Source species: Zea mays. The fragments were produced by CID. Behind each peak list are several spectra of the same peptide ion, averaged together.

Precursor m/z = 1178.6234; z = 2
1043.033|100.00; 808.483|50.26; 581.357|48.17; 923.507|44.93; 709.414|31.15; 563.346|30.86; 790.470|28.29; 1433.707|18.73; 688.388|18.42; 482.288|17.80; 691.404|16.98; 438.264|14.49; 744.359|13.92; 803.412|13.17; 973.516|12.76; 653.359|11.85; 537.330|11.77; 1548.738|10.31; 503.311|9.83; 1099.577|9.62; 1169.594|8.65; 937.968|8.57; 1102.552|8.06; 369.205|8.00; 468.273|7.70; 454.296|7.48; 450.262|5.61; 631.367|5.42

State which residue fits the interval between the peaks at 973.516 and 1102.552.
A residue mass of 129.043, that of glutamate (E), matches the observed gap of 129.036.

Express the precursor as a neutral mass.
2355.232 Da. Working: subtract the proton mass 1.00728 from the m/z, then multiply by 2.

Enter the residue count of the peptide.
24 residues.

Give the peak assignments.
1043.033 [y21²⁺], 808.483 [b8], 581.357 [b6], 923.507 [b9], 709.414 [b7], 563.346 [b6-H2O], 790.470 [b8-H2O], 1433.707 [y15], 688.388 [y8], 482.288 [b5], 691.404 [b7-H2O], 438.264 [int(PLVQ)], 803.412 [y9], 973.516 [y11], 537.330 [int(PLVQV)], 1548.738 [y16], 503.311 [y5], 1099.577 [y22²⁺], 1169.594 [precursor-H2O²⁺], 937.968 [y19²⁺], 1102.552 [y12], 369.205 [b4], 454.296 [a5], 631.367 [y7]

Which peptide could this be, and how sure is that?
  ASIPLVQVDPSFEGLDGGAGSLVK (99%)

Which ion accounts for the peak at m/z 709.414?
m/z 709.414 is assigned as b7, that is, the first 7 residues (ASIPLVQ), charge 1+.

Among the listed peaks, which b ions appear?
b4, b5, b6, b7, b8 and b9.